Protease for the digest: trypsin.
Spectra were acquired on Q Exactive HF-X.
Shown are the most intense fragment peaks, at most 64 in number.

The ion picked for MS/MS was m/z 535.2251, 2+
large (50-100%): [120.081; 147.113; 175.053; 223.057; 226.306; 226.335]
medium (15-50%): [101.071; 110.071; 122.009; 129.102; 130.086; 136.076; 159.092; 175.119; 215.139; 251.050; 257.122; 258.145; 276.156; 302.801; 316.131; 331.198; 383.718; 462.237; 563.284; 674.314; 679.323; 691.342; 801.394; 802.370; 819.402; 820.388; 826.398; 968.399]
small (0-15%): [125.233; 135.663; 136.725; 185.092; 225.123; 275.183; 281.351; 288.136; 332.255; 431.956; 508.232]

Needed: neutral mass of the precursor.
1068.436 Da, i.e. (m/z − 1.00728) × 2.

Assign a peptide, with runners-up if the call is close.
TC(+45.99)QQTWEK (0.99)

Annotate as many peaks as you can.
- imm Q, 101.071
- y1-H2O, 129.102
- y1-NH3, 130.086
- y1, 147.113
- imm W, 159.092
- a2, 223.057
- b2, 251.050
- y2-H2O, 258.145
- y2, 276.156
- y3, 462.237
- y4, 563.284
- y5-NH3, 674.314
- y5, 691.342
- y6-H2O, 801.394
- y6-NH3, 802.370
- y6, 819.402
- y7, 968.399

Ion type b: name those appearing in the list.
b2.

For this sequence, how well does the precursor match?
The calculated value is m/z 535.2257, and the resulting error is -1.1 ppm.